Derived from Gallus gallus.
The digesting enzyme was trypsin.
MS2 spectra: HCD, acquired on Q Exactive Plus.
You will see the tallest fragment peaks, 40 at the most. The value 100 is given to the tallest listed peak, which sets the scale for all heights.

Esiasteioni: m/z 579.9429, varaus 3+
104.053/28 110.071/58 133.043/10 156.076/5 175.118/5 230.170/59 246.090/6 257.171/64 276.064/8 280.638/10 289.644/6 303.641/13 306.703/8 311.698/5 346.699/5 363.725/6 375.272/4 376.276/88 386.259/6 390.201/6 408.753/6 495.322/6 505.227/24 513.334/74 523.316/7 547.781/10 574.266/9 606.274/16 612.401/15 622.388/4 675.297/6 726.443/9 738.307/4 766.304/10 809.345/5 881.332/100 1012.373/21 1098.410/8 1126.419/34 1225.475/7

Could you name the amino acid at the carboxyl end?
That is lysine (K).

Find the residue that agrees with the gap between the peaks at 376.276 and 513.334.
Difference 137.058, in line with histidine (H) (residue mass 137.059).

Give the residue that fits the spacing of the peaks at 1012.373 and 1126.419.
A residue mass of 114.043, that of asparagine (N), matches the observed gap of 114.046.

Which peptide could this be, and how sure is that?
(tmt)-C(cam)DTC(cam)DMNVHK(tmt)
Chance of being right: 99%

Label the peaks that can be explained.
881.33 b5+; 376.28 y1+; 513.33 y2+; 257.17 y2++; 230.17 whole tag; 110.07 imm H; 1126.42 b7+; 104.05 imm M; 505.23 b2+; 1012.37 b6+; 606.27 b3+; 612.40 y3+; 766.30 b4+; 133.04 imm C(cam); 726.44 y4+; 574.27 parent-NH3+++; 306.70 y3++; 276.06 C(cam)D internal; 1225.48 b8+; 246.09 MN internal; 390.20 b1+; 495.32 y2-H2O+; 363.73 y4++; 738.31 a4+

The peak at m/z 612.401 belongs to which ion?
m/z 612.401 corresponds to y3+, i.e. the last 3 residues (VHK), charge 1+.

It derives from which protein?
Protein kinase C (PRKCA, A0A8V1AMK5), residues 209 to 218 (not unique: other genes encoding it, 1).

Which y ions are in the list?
y1, y2, y3 and y4.

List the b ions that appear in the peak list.
b1, b2, b3, b4, b5, b6, b7 and b8.